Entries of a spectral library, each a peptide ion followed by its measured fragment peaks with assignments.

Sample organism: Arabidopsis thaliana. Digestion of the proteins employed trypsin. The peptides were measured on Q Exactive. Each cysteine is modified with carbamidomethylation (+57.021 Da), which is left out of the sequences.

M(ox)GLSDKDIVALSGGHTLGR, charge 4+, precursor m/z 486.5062
<peaks>
383.706 <151> y8-H2O^2
392.708 <577> y8^2
406.715 <52>
416.230 <46>
424.711 <84>
440.237 <71> y9-H2O^2
442.248 <80>
446.267 <196> y4
449.247 <274> y9^2
456.219 <17>
475.760 <98> y10-H2O^2
484.768 <299> y10^2
523.262 <29>
534.300 <129> y11^2
553.275 <29>
559.277 <46>
583.332 <113> y5
616.296 <33>
626.276 <41>
640.351 <116> y6
646.332 <38>
654.273 <56>
681.318 <65>
697.373 <363> y7
699.319 <109>
711.368 <34>
729.383 <63>
745.314 <49> b7-H2O
763.328 <294> b7
766.396 <130> y8-H2O
784.407 <999> y8
812.412 <72> b8-CH4SO
848.418 <59> a8
876.416 <222> b8
897.492 <213> y9
968.529 <198> y10
</peaks>
Estimated confidence: 0.99

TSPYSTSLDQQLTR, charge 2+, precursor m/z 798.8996
<peaks>
348.158 <75> SPY internal
431.196 <34> b4-H2O
645.370 <146> y5
656.336 <26> y11^2
686.854 <59>
695.853 <121> y12-H2O^2
704.857 <337> y12^2
728.348 <15>
760.398 <187> y6
764.347 <14>
789.883 <13>
873.479 <137> y7
960.515 <314> y8
1061.560 <332> y9
1112.573 <77>
1130.577 <48> y10-H2O
1148.593 <999> y10
1311.659 <448> y11
1408.711 <251> y12
</peaks>
Estimated confidence: 0.99